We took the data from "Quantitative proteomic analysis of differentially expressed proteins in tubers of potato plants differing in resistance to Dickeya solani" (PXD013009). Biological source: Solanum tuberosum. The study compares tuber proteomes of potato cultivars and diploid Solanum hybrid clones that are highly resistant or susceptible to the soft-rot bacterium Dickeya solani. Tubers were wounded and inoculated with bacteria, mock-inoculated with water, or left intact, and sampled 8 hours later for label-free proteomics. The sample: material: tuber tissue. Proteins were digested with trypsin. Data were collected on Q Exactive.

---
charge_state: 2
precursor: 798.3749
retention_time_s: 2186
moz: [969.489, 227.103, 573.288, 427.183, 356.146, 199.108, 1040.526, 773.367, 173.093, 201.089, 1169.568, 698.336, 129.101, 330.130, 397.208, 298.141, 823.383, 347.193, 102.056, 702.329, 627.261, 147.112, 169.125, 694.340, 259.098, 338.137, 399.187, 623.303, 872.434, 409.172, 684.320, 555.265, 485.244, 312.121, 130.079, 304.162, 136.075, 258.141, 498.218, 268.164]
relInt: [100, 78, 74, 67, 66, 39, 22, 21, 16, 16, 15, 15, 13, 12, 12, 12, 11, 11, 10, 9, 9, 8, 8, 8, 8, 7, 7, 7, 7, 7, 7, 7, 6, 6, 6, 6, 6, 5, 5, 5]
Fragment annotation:
| m/z | ion |
|---|---|
| 147.112 | y1+ |
| 347.193 | y3+ |
| 573.288 | y5+ |
| 702.329 | y6+ |
| 773.367 | y7+ |
| 872.434 | y8+ |
| 969.489 | y9+ |
| 485.244 | y9++ |
| 1040.526 | y10+ |
| 1169.568 | y11+ |
| 698.336 | y13++ |
| 201.089 | b2+ |
| 298.141 | b3+ |
| 427.183 | b4+ |
| 627.261 | b6+ |
| 823.383 | b8+ |
| 129.101 | y1-H2O+ |
| 684.320 | y6-H2O+ |
| 409.172 | b4-H2O+ |
| 173.093 | a2+ |
| 399.187 | a4+ |
| 199.108 | internal EP-CO |
| 227.103 | internal EP |
| 268.164 | internal APV |
| 312.121 | internal EEA-H2O |
| 330.130 | internal EEA |
| 338.137 | internal EPE-H2O |
| 356.146 | internal EPE |
| 397.208 | internal EAPV |
| 623.303 | internal PEEAPV |
| 102.056 | E immonium |
Call: AEPEEAPVAEPEAEK 0.99
PTMs: none
Mass error: -0.6 ppm
Share of listed intensity explained: 92%
From protein: Induced stolen tip protein TUB8-like (KY290_006860, A0ABQ7W3Y8)
Position in protein: 118-132
Protein's organism: Solanum tuberosum
Neutral mass: 1594.735 Da